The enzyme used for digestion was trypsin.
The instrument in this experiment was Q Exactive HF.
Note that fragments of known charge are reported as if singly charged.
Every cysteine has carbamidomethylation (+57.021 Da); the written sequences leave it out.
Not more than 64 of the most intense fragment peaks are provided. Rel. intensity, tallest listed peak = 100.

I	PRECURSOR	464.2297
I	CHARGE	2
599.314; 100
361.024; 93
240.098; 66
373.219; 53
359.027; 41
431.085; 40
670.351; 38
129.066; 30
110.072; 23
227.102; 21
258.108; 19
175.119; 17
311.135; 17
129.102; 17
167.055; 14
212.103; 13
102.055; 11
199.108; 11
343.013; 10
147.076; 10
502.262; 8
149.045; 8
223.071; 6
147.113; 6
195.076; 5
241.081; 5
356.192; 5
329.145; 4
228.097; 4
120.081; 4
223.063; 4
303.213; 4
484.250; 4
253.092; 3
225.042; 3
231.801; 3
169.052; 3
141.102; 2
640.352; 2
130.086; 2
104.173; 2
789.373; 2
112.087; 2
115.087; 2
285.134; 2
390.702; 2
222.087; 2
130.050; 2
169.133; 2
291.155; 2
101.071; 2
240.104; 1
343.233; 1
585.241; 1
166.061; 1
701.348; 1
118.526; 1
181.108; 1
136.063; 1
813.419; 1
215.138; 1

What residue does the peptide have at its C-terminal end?
Arginine, R.

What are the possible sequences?
EQAPEPTR (high)

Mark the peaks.
101.071 = imm. Q | 102.055 = a(1) | 112.087 = imm. R-NH3 | 175.119 = y(1) | 199.108 = int PT | 227.102 = int PE | 240.098 = b(2)-H2O | 241.081 = b(2)-NH3 | 258.108 = b(2) | 291.155 = y(5)-H2O²⁺ | 311.135 = b(3)-H2O | 329.145 = b(3) | 356.192 = y(3)-NH3 | 373.219 = y(3) | 390.702 = y(7)-H2O²⁺ | 484.250 = y(4)-H2O | 502.262 = y(4) | 599.314 = y(5) | 670.351 = y(6)

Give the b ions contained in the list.
b2 and b3.